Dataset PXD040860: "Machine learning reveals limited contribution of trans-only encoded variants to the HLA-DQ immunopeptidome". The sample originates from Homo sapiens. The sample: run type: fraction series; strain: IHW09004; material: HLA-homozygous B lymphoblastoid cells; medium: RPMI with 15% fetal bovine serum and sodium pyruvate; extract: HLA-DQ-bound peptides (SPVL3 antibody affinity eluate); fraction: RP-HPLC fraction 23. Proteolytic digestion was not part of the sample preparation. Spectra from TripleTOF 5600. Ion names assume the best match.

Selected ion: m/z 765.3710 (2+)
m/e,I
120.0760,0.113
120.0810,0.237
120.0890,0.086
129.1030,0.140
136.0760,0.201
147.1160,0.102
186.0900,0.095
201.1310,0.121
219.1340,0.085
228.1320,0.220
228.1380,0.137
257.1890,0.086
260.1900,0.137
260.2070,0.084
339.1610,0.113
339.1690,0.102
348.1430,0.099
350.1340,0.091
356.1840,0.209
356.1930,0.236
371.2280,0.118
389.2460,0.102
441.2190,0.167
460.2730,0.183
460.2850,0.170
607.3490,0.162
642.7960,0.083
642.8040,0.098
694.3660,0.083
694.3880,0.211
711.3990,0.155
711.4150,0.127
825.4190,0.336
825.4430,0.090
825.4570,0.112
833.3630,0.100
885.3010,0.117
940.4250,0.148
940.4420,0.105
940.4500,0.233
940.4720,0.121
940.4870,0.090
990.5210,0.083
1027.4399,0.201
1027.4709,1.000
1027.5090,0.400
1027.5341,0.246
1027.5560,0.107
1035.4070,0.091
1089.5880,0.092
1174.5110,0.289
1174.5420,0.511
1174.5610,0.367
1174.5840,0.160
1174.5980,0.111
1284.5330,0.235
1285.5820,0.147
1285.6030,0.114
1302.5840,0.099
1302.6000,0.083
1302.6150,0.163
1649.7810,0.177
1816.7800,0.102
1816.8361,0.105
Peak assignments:
120.0810,F immonium
129.1030,y1-H2O
147.1160,y1
228.1320,b2
260.1900,y2
339.1690,b3-NH3
350.1340,FSD internal
356.1930,b3
371.2280,y3-H2O
389.2460,y3
460.2730,y4
607.3490,y5
642.8040,y11-H2O(2+)
694.3880,y6
825.4190,y7
940.4420,y8
1027.4709,y9
1174.5420,y10
1285.5820,y11-NH3
1302.6000,y11
Proposed peptide: LNQFSDMSFAEIK (confident)
Mods: none
Calculated monoisotopic mass: 1528.7232 Da
Precursor mass error: +2.8 ppm
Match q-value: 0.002
Organism: Homo sapiens
Measured neutral mass: 1528.727 Da